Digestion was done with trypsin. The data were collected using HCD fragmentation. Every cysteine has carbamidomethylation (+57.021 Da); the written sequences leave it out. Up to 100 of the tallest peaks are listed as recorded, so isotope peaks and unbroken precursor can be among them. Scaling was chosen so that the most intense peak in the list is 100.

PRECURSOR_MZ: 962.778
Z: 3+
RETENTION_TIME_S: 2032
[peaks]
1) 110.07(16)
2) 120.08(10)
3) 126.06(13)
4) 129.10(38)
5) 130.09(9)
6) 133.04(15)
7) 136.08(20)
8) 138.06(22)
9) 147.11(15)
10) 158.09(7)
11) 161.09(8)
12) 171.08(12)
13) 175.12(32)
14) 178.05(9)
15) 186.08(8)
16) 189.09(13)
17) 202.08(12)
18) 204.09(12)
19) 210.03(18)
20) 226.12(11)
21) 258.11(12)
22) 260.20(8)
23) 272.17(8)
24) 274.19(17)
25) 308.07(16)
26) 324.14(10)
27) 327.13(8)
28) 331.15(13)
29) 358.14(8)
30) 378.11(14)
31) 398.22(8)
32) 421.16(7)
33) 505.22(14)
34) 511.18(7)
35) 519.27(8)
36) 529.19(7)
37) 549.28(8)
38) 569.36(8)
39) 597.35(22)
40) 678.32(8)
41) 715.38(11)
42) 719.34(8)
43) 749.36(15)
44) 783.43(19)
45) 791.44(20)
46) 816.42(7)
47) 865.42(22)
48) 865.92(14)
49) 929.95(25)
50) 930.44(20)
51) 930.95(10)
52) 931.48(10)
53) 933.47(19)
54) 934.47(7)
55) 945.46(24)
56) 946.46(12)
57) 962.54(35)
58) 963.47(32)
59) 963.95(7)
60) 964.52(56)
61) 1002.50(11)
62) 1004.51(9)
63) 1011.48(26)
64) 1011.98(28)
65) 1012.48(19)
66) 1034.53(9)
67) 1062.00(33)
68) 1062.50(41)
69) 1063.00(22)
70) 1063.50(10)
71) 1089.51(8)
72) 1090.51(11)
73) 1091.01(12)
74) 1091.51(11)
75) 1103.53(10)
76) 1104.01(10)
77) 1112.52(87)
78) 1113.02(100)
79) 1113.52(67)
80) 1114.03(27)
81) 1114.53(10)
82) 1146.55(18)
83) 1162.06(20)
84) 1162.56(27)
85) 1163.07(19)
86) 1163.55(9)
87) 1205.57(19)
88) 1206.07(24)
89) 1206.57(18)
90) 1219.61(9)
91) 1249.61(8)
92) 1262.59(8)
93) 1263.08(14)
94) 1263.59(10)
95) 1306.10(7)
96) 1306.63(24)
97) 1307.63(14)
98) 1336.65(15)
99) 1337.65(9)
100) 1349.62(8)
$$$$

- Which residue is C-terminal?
  It is arginine (R).

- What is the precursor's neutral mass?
  2885.312 Da = 3 × (m/z − 1.00728).

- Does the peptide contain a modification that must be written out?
  None.

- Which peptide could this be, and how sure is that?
  TSSSNSVTTYETCQTYERPIAFTSR, 0.99

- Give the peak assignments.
  120.08 [immonium F]; 133.04 [immonium C(cam)]; 136.08 [immonium Y]; 158.09 [y1-NH3]; 161.09 [a2]; 171.08 [b2-H2O]; 175.12 [y1]; 189.09 [b2]; 258.11 [b3-H2O]; 791.44 [y7]; 865.42 [y14++]; 865.92 [y14++ iso1]; 929.95 [y15++]; 1011.48 [y16++]; 1011.98 [y16++ iso1]; 1012.48 [y16++ iso2]; 1062.00 [y17++]; 1062.50 [y17++ iso1]; 1063.00 [y17++ iso2]; 1063.50 [y17++ iso3]; 1103.53 [y18-H2O++]; 1112.52 [y18++]; 1113.02 [y18++ iso1]; 1113.52 [y18++ iso2]; 1114.03 [y18++ iso3]; 1162.06 [y19++]; 1162.56 [y19++ iso1]; 1163.07 [y19++ iso2]; 1205.57 [y20++]; 1206.07 [y20++ iso1]; 1206.57 [y20++ iso2]; 1262.59 [b22++]; 1306.10 [y22++]; 1349.62 [y23++]

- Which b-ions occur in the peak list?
  b2 and b22.

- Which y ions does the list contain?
  y1, y7, y14, y15, y16, y17, y18, y19, y20, y22 and y23.